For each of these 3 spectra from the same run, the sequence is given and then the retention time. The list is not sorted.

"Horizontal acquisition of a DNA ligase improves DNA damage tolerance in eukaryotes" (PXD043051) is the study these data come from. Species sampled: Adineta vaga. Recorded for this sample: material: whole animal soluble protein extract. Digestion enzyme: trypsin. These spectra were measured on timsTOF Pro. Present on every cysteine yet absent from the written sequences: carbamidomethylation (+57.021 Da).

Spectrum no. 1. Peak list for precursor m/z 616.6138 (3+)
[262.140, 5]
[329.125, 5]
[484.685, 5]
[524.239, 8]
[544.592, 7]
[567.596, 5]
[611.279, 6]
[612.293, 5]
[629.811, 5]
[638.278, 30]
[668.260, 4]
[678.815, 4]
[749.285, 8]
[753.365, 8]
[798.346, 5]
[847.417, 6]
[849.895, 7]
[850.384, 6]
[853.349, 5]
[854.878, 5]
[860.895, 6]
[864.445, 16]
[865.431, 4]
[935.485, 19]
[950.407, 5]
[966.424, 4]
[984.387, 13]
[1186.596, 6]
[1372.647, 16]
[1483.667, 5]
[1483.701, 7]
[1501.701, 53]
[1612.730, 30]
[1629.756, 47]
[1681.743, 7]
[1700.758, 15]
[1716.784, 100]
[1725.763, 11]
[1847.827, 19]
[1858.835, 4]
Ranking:
1) MSQEDAHNAILNFDDK [99%]
Peak assignments:
[262.140, 5] y2
[329.125, 5] b3-18
[484.685, 5] unknown
[524.239, 8] y4
[544.592, 7] unknown
[567.596, 5] unknown
[611.279, 6] unknown
[612.293, 5] unknown
[629.811, 5] unknown
[638.278, 30] y5
[668.260, 4] unknown
[678.815, 4] unknown
[749.285, 8] unknown
[753.365, 8] unknown
[798.346, 5] unknown
[847.417, 6] y7-17
[849.895, 7] y15-18^2
[850.384, 6] y15-17^2
[853.349, 5] unknown
[854.878, 5] unknown
[860.895, 6] unknown
[864.445, 16] y7
[865.431, 4] unknown
[935.485, 19] y8
[950.407, 5] unknown
[966.424, 4] unknown
[984.387, 13] b9
[1186.596, 6] y10
[1372.647, 16] y12
[1483.667, 5] y13-18
[1483.701, 7] unknown
[1501.701, 53] y13
[1612.730, 30] y14-17
[1629.756, 47] y14
[1681.743, 7] unknown
[1700.758, 15] unknown
[1716.784, 100] y15
[1725.763, 11] unknown
[1847.827, 19] prec
[1858.835, 4] unknown
RT (min): 45.5

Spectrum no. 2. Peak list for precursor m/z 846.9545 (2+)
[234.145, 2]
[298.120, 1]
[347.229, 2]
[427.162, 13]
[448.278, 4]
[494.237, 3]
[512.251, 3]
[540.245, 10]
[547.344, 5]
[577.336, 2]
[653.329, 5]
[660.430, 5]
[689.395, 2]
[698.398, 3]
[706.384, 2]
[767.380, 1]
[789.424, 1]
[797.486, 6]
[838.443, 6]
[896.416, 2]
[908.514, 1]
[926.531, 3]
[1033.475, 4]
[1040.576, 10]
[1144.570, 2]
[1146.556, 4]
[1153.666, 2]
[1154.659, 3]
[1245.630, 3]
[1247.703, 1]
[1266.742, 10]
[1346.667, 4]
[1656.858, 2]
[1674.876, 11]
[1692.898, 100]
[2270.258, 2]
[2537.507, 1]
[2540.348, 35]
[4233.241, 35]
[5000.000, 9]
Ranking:
1) [Gln->pyro-Glu]-QWELLNEHIVTLSK [99%]
Peak assignments:
[234.145, 2] y2
[298.120, 1] b2
[347.229, 2] y3
[427.162, 13] b3
[448.278, 4] y4
[494.237, 3] LNEH internal
[512.251, 3] a4
[540.245, 10] b4
[547.344, 5] y5
[577.336, 2] y10^2
[653.329, 5] b5
[660.430, 5] y6
[689.395, 2] y12-18^2
[698.398, 3] y12^2
[706.384, 2] unknown
[767.380, 1] b6
[789.424, 1] unknown
[797.486, 6] y7
[838.443, 6] prec-17^2
[896.416, 2] b7
[908.514, 1] y8-18
[926.531, 3] y8
[1033.475, 4] b8
[1040.576, 10] y9
[1144.570, 2] unknown
[1146.556, 4] b9
[1153.666, 2] y10
[1154.659, 3] unknown
[1245.630, 3] b10
[1247.703, 1] unknown
[1266.742, 10] y11
[1346.667, 4] b11
[1656.858, 2] unknown
[1674.876, 11] unknown
[1692.898, 100] prec
[2270.258, 2] unknown
[2537.507, 1] unknown
[2540.348, 35] unknown
[4233.241, 35] unknown
[5000.000, 9] unknown
RT (min): 84.4

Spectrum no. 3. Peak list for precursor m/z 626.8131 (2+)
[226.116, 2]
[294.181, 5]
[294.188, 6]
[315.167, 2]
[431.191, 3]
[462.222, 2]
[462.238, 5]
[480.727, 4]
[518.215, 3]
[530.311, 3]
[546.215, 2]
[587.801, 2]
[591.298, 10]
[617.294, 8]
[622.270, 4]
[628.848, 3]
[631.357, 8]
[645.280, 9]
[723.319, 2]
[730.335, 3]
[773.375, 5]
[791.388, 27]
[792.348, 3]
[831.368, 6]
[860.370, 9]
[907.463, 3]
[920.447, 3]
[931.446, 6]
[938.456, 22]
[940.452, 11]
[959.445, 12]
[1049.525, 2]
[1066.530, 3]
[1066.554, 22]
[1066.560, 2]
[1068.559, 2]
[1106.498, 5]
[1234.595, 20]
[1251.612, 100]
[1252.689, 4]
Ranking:
1) ADKFCTHVFK [99%]
Peak assignments:
[226.116, 2] unknown
[294.181, 5] y2
[294.188, 6] unknown
[315.167, 2] b3
[431.191, 3] unknown
[462.222, 2] unknown
[462.238, 5] b4
[480.727, 4] unknown
[518.215, 3] unknown
[530.311, 3] y4
[546.215, 2] FCTH internal
[587.801, 2] unknown
[591.298, 10] y9^2
[617.294, 8] unknown
[622.270, 4] b5
[628.848, 3] unknown
[631.357, 8] y5
[645.280, 9] unknown
[723.319, 2] b6
[730.335, 3] unknown
[773.375, 5] y6-18
[791.388, 27] y6
[792.348, 3] unknown
[831.368, 6] unknown
[860.370, 9] b7
[907.463, 3] unknown
[920.447, 3] y7-18
[931.446, 6] a8
[938.456, 22] y7
[940.452, 11] unknown
[959.445, 12] b8
[1049.525, 2] y8-17
[1066.530, 3] unknown
[1066.554, 22] y8
[1066.560, 2] unknown
[1068.559, 2] unknown
[1106.498, 5] b9
[1234.595, 20] unknown
[1251.612, 100] unknown
[1252.689, 4] unknown
RT (min): 16.8